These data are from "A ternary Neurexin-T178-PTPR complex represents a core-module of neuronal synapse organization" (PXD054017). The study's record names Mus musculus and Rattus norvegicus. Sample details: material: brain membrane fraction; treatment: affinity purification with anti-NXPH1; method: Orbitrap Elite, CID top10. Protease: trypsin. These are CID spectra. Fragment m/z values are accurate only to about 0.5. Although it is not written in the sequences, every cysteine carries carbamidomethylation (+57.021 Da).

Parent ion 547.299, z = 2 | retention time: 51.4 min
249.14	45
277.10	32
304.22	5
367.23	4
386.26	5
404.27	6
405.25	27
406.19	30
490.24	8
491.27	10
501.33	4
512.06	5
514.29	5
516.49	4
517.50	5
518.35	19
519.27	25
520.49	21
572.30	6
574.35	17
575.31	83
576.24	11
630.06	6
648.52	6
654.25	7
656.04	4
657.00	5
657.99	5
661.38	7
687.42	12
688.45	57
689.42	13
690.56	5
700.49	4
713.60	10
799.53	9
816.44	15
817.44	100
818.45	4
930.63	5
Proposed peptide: YLELGITQ(deam)R
Probability correct: 98%
Also possible: none in contention
Modifications: deamidation on Q8 | Chemical formula: C49H80N12O16 | Calculated monoisotopic mass: 1092.5815 Da | Cleavages seen: 7 of 8 | Neutral mass: 1092.583 Da
Fragment ions: 304.22 = y2, 405.25 = y3, 518.35 = y4, 575.31 = y5, 688.45 = y6, 817.44 = y7, 930.63 = y8, 277.10 = b2, 406.19 = b3, 519.27 = b4, 689.42 = b6, 799.53 = y7-H2O, 249.14 = a2, 491.27 = a4, 661.38 = a6, 690.56 = b6 isotope, 818.45 = y7 isotope